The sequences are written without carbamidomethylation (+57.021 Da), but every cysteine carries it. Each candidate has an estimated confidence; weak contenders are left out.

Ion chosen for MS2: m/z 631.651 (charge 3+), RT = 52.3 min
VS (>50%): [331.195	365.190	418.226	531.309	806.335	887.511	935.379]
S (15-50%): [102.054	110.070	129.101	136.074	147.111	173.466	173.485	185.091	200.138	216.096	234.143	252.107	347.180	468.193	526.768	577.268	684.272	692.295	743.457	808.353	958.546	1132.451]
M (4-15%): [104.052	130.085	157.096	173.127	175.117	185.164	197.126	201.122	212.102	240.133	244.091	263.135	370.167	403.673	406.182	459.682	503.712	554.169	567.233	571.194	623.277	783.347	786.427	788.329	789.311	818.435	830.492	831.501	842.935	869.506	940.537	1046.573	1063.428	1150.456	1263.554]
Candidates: {"HNLPDDNEAGSLVISPSK": 0.99}
Modifications: none
Chemical formula: C80H129N23O30
Intensity explained: 78%
Bond coverage: 15 of 17
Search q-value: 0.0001
Protein's organism: Labeo rohita
Observed mass: 1891.931 Da
Residues the ladder does not order: H1-N2, P4-D5
Assigned peaks: 102.054 -> imm(E); 110.070 -> imm(H); 129.101 -> y1-H2O; 130.085 -> y1-NH3; 147.111 -> y1; 157.096 -> y3-H2O++; 173.127 -> internal SL-CO; 185.091 -> internal SP; 201.122 -> internal SL; 216.096 -> internal AGS; 234.143 -> y2; 244.091 -> internal NE; 252.107 -> b2; 331.195 -> y3; 347.180 -> b3-H2O; 365.190 -> b3; 403.673 -> b7++; 418.226 -> y4; 459.682 -> b8-NH3++; 468.193 -> b8++; 503.712 -> b9++; 531.309 -> y5; 571.194 -> internal PDDNE; 577.268 -> b5; 623.277 -> b12-H2O++; 692.295 -> b6; 743.457 -> y7; 788.329 -> b7-H2O; 789.311 -> b7-NH3; 806.335 -> b7; 830.492 -> y8; 869.506 -> y9-H2O; 887.511 -> y9; 935.379 -> b8; 940.537 -> y10-H2O; 958.546 -> y10; 1063.428 -> b10; 1132.451 -> b11-H2O; 1150.456 -> b11; 1263.554 -> b12

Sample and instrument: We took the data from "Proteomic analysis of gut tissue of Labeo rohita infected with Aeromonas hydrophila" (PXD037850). Sample species: Labeo rohita. Recorded for this sample: material: intestine tissue; treatment: vehicle (PBS injection); time: 48 hours post infection. Proteins were digested with trypsin. Recorded with HCD fragmentation (instrument: Orbitrap Fusion).